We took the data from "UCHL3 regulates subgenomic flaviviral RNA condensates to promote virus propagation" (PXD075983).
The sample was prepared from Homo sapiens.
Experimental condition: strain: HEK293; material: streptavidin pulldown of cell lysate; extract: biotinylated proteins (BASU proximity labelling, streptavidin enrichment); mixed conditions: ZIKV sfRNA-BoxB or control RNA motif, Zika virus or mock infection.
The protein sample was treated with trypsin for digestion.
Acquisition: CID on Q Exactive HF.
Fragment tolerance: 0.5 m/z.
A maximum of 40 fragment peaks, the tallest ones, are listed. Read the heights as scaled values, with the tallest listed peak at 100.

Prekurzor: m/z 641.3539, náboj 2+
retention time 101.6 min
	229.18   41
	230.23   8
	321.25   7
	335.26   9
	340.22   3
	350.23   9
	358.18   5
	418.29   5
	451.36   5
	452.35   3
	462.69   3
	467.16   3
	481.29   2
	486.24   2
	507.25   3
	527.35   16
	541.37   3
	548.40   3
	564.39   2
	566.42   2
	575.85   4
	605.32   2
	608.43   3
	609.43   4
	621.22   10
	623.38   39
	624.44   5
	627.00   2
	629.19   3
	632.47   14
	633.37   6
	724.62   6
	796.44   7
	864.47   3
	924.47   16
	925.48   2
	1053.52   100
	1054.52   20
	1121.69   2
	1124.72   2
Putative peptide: (+304.21)-LSQYQEPL (99%)
Modifications: a TMTpro tag on the N-terminus
Elemental formula: C52[13C]7H93N11[15N]2O18
Calculated monoisotopic mass: 1280.6937 Da
Matched intensity: 57%
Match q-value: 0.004
Species: Homo sapiens
Precursor neutral mass: 1280.693 Da
Cleavage: one end was not made by the enzyme
What each peak is:
- y2+, 229.18
- y3-H2O+, 340.22
- y3+, 358.18
- b1+, 418.29
- y4+, 486.24
- a3+, 605.32
- precursor-H2O++, 632.47
- b4+, 796.44
- y7+, 864.47
- b5+, 924.47
- b5+ isotope, 925.48
- b6+, 1053.52
- b6+ isotope, 1054.52